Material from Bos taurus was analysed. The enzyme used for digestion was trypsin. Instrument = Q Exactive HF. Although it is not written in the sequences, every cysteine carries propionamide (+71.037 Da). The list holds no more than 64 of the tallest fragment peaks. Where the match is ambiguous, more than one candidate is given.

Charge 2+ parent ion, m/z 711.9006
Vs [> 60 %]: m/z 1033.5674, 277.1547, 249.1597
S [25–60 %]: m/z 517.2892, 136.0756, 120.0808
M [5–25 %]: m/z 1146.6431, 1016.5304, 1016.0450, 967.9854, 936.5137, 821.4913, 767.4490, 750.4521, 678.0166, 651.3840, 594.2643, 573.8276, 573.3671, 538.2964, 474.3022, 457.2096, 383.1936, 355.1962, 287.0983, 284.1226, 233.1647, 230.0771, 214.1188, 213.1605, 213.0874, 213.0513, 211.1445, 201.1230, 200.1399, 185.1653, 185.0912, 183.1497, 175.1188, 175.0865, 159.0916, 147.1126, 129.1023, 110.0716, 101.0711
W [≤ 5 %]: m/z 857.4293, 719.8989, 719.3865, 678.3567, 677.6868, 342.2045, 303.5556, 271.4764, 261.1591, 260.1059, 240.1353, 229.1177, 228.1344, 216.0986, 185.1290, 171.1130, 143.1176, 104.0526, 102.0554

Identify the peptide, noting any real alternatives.
YLLPDAVISYIR
Certainty: 99%
Other contenders: none

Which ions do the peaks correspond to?
y1 (175.1188), y4 (538.2964), y5 (651.3840), y6 (750.4521), y7 (821.4913), y8 (936.5137), y9 (1033.5674), y9^2 (517.2892), y10 (1146.6431), y10^2 (573.8276), b2 (277.1547), y9-NH3 (1016.5304), a2 (249.1597), int. AV-CO (143.1176), int. AV (171.1130), int. LP-CO (183.1497), int. PD-CO (185.0912), int. VI-CO (185.1653), int. IS (201.1230), int. LP (211.1445), int. PD (213.0874), int. VI (213.1605), int. PDA (284.1226), int. PDAV (383.1936), imm Y (136.0756)

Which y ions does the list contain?
y1, y4, y5, y6, y7, y8, y9 and y10.

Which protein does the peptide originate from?
Nicotinamide-nucleotide adenylyltransferase (A0A3Q1MVV1), residues 241 to 252 (other genes whose proteins hold it: 2).